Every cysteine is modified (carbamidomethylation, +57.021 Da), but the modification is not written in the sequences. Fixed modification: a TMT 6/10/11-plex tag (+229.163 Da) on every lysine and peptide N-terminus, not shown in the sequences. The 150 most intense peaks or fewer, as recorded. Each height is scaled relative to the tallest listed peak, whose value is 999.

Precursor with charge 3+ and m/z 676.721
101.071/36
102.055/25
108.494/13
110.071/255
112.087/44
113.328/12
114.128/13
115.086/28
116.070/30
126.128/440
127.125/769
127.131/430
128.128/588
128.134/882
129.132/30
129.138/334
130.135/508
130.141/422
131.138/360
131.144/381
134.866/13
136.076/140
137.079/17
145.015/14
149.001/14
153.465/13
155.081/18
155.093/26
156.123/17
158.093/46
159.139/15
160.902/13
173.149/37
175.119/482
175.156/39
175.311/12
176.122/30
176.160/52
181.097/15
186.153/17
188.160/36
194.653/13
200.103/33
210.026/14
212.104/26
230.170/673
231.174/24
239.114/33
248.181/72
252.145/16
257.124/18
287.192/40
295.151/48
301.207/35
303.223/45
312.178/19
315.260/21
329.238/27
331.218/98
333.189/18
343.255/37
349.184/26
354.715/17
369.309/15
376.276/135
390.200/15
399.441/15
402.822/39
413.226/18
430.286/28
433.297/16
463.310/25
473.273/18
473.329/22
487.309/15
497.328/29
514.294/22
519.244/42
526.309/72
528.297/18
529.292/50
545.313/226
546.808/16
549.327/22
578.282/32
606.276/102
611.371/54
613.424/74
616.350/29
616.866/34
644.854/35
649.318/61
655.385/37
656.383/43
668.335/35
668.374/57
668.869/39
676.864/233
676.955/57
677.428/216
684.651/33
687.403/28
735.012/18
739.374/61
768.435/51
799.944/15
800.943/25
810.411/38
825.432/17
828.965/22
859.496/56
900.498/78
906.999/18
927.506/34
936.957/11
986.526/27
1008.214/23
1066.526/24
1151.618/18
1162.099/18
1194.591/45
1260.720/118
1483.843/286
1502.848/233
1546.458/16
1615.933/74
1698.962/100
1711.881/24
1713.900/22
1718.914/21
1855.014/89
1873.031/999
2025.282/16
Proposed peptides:
* TVDATGKEIELTHR (confidence 0.99)
Modifications: only the fixed ones; Molecular formula: C82[13C]8H152N22[15N]2O28; Matched intensity: 65%; Backbone bonds with an ion: 11 of 13; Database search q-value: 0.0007; From protein: U4/U6 small nuclear ribonucleoprotein Prp3 (PRPF3, O43395); Residues: 264-277; Species: Homo sapiens; Observed mass: 2027.141 Da
Matched peaks:
- 102.06: immonium E
- 110.07: immonium H
- 112.09: immonium R-NH3
- 126.13: reporter
- 127.13: reporter
- 127.13: reporter
- 128.13: reporter
- 128.13: reporter
- 129.13: reporter
- 129.14: reporter
- 130.14: reporter
- 130.14: reporter
- 131.14: reporter
- 131.14: reporter
- 158.09: y_1-NH3
- 175.12: y_1
- 176.12: y_1 M+1
- 230.17: tag ion
- 231.17: tag ion M+1
- 295.15: y_2-NH3
- 303.22: a_1
- 312.18: y_2
- 331.22: b_1
- 413.23: y_3
- 430.29: b_2
- 526.31: y_4
- 545.31: b_3
- 616.35: b_4
- 656.38: y_9++
- 687.40: b_9++
- 768.44: y_6
- 799.94: y_12++
- 1260.72: b_8
- 1483.84: y_11
- 1502.85: b_10
- 1615.93: b_11
- 1698.96: b_12-H2O

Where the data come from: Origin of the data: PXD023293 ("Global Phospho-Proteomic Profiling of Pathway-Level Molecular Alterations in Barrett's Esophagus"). The analysed material came from Homo sapiens. Conditions of this sample: material: esophageal biopsy; multiplexed: Barrett's esophagus, paired adjacent normal and non-Barrett's control biopsies. Peptides were produced with trypsin as the protease. Instrument for these spectra: Q Exactive HF-X. Peaks come from MaxQuant's processed lists, in which most multiply charged fragments are given as 1+.